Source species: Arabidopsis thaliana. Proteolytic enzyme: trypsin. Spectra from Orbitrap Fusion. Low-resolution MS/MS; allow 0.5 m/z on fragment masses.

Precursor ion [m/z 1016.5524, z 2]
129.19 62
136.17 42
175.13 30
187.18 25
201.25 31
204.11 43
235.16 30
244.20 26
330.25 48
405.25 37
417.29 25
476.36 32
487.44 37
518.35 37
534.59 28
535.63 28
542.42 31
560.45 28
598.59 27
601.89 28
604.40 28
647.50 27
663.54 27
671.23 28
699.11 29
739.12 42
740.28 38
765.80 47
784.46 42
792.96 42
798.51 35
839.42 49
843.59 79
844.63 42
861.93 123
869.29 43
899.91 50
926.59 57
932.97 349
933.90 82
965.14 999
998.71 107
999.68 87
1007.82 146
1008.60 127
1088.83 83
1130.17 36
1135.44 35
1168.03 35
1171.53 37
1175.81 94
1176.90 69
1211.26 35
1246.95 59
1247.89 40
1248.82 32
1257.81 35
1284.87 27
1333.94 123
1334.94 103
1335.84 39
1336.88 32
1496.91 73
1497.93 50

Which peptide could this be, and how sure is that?
FSISTYSASGVALTSTALKK
Est. probability: 99%

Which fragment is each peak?
129.19: y1-H2O, 136.17: Imm-Y, 235.16: b2, 330.25: b3-H2O, 417.29: b4-H2O, 518.35: b5-H2O, 542.42: y5-H2O, 560.45: y5, 647.50: y6, 839.42: b8-H2O, 861.93: y8, 926.59: b9-H2O, 932.97: y9, 933.90: y9 13C, 1007.82: p-H2O++, 1088.83: y11, 1171.53: b12, 1175.81: y12, 1176.90: y12 13C, 1246.95: y13, 1247.89: y13 13C, 1284.87: b13, 1333.94: y14, 1334.94: y14 13C, 1496.91: y15, 1497.93: y15 13C

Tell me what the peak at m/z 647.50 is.
That peak, m/z 647.50, is y6: the last 6 residues (STALKK), charge 1+.

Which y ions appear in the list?
y5, y6, y8, y9, y11, y12, y13, y14 and y15.

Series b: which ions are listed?
b2, b12 and b13.